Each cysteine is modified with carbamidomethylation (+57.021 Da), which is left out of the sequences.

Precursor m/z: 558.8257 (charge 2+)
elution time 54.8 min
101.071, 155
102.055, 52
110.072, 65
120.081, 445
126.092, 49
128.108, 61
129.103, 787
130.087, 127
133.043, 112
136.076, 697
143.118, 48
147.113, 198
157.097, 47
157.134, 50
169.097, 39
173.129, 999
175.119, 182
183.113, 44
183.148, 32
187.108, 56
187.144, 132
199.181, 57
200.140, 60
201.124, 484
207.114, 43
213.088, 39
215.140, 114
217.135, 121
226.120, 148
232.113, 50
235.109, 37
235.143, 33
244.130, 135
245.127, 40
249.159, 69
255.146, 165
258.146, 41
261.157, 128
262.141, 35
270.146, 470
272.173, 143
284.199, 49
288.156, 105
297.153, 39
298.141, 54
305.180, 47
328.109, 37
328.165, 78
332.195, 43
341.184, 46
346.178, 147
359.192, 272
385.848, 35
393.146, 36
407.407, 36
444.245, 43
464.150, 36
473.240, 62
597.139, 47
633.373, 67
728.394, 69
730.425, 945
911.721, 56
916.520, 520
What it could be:
1. TVSVPFTIPR, probability 99%
Modified residues: none; Formula: C52H85N13O14; Error: +2.6 ppm; Bonds covered: 6 of 9; Neutral mass: 1115.637 Da; Order taken from the database: T1-V2, F6-I8
Fragment annotation:
| m/z | ion |
|---|---|
| 173.13 | a2 |
| 730.43 | y6 |
| 916.52 | y8 |
| 201.12 | b2 |
| 270.15 | b3-H2O |
| 120.08 | Imm-F |
| 175.12 | y1 |
| 255.15 | y2-NH3 |
| 346.18 | int(PFT) |
| 272.17 | y2 |
| 187.14 | int(TI-CO) |
| 217.14 | int(PF-CO) |
| 215.14 | int(TI) |
| 288.16 | b3 |
| 328.17 | int(PFT-H2O) |
| 633.37 | y5 |
| 187.11 | int(VS) |
| 183.11 | b2-H2O |
| 245.13 | int(PF) |
| 169.10 | int(VS-H2O) |

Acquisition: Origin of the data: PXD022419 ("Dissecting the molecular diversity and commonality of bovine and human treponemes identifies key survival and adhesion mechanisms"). The sample: material: cell pellet. Enzyme: trypsin. The spectra were recorded on Q Exactive.